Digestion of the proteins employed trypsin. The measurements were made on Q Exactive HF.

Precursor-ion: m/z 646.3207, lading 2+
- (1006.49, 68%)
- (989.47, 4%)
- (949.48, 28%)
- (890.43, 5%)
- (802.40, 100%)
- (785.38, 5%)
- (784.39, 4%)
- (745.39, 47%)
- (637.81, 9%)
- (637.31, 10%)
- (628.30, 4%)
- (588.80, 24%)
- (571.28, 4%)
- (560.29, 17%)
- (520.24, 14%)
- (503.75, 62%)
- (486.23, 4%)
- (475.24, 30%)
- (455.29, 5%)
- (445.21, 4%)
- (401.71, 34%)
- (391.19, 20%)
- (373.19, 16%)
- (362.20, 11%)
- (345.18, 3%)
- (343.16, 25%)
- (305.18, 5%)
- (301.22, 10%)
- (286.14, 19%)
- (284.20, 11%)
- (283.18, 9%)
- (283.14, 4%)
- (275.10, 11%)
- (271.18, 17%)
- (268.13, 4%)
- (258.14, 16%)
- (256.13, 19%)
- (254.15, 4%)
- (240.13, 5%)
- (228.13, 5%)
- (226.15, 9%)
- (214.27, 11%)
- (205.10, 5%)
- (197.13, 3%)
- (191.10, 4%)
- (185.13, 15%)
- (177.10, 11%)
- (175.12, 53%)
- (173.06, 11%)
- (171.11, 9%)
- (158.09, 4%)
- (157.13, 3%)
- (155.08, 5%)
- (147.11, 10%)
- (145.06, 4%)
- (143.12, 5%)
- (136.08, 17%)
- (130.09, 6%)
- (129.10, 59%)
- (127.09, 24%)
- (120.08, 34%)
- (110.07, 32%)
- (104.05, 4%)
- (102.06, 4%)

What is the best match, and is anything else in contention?
DGLGFGPKESER
How sure: almost certain

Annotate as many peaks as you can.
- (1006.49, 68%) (y9)
- (989.47, 4%) (y9-NH3)
- (949.48, 28%) (y8)
- (890.43, 5%) (unassigned)
- (802.40, 100%) (y7)
- (785.38, 5%) (y7-NH3)
- (784.39, 4%) (y7-H2O)
- (745.39, 47%) (y6)
- (637.81, 9%) (precursor-NH3++)
- (637.31, 10%) (precursor-H2O++)
- (628.30, 4%) (unassigned)
- (588.80, 24%) (y11++)
- (571.28, 4%) (unassigned)
- (560.29, 17%) (y10++)
- (520.24, 14%) (y4)
- (503.75, 62%) (y9++)
- (486.23, 4%) (unassigned)
- (475.24, 30%) (y8++)
- (455.29, 5%) (unassigned)
- (445.21, 4%) (unassigned)
- (401.71, 34%) (y7++)
- (391.19, 20%) (y3)
- (373.19, 16%) (y6++)
- (362.20, 11%) (unassigned)
- (345.18, 3%) (int. KES)
- (343.16, 25%) (b4)
- (305.18, 5%) (unassigned)
- (301.22, 10%) (unassigned)
- (286.14, 19%) (b3)
- (284.20, 11%) (unassigned)
- (283.18, 9%) (int. GPK)
- (283.14, 4%) (unassigned)
- (275.10, 11%) (unassigned)
- (271.18, 17%) (unassigned)
- (268.13, 4%) (b3-H2O)
- (258.14, 16%) (a3)
- (256.13, 19%) (unassigned)
- (254.15, 4%) (unassigned)
- (240.13, 5%) (unassigned)
- (228.13, 5%) (int. GLG)
- (226.15, 9%) (int. PK)
- (214.27, 11%) (unassigned)
- (205.10, 5%) (int. GF)
- (197.13, 3%) (unassigned)
- (191.10, 4%) (unassigned)
- (185.13, 15%) (unassigned)
- (177.10, 11%) (int. GF-CO)
- (175.12, 53%) (y1)
- (173.06, 11%) (b2)
- (171.11, 9%) (int. GL)
- (158.09, 4%) (y1-NH3)
- (157.13, 3%) (unassigned)
- (155.08, 5%) (int. GP)
- (147.11, 10%) (unassigned)
- (145.06, 4%) (a2)
- (143.12, 5%) (int. GL-CO)
- (136.08, 17%) (unassigned)
- (130.09, 6%) (unassigned)
- (129.10, 59%) (unassigned)
- (127.09, 24%) (int. GP-CO)
- (120.08, 34%) (F immonium)
- (110.07, 32%) (unassigned)
- (104.05, 4%) (unassigned)
- (102.06, 4%) (E immonium)

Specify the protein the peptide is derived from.
Transgelin (DPMN_050046, A0A9D4CG07), residues 139 to 150.

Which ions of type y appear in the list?
y1, y3, y4, y6, y7, y8, y9, y10 and y11.